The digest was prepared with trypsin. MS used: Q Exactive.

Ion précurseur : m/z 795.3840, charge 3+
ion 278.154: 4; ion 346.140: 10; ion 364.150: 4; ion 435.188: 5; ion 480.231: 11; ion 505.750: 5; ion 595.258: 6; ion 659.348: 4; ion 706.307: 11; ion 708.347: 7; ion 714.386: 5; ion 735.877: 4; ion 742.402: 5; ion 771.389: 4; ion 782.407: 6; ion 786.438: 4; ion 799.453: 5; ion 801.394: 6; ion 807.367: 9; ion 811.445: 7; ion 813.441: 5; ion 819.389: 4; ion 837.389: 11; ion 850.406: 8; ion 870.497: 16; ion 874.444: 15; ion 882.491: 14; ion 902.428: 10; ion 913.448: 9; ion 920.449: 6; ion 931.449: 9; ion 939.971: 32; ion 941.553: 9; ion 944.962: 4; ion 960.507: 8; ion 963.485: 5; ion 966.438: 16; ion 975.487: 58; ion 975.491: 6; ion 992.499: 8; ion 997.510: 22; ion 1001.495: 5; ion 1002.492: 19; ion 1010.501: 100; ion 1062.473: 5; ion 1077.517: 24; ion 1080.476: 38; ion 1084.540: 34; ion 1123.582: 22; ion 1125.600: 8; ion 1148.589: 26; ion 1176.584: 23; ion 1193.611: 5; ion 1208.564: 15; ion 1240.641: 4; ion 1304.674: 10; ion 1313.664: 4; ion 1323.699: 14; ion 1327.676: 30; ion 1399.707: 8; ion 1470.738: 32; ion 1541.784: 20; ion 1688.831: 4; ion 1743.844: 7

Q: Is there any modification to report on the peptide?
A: No reportable modification.

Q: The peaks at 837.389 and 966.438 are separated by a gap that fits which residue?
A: The gap comes to 129.049. The residue that fits is glutamate (E), residue mass 129.043.

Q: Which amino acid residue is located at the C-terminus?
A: K = lysine.

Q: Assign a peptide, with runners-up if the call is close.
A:
- DTFAAMGRLNVKNEELDAMMK | secure

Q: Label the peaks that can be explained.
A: 278.154 [y2+], 346.140 [b3-H2O+], 364.150 [b3+], 435.188 [b4+], 480.231 [y4+], 595.258 [y5+], 708.347 [y6+], 819.389 [y7-H2O+], 837.389 [y7+], 874.444 [y15++], 931.449 [y16-NH3++], 939.971 [y16++], 963.485 [b9+], 966.438 [y8+], 975.487 [y17++], 1002.492 [y18-NH3++], 1062.473 [y9-H2O+], 1077.517 [b10+], 1080.476 [y9+], 1084.540 [y19++], 1148.589 [a11+], 1176.584 [b11+], 1208.564 [y10+], 1304.674 [b12+]

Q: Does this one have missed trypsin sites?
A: After R8 and K12; 2 in total.

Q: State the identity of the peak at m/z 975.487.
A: At m/z 975.487: y17++, corresponding to the last 17 residues (AMGRLNVKNEELDAMMK), charge 2+.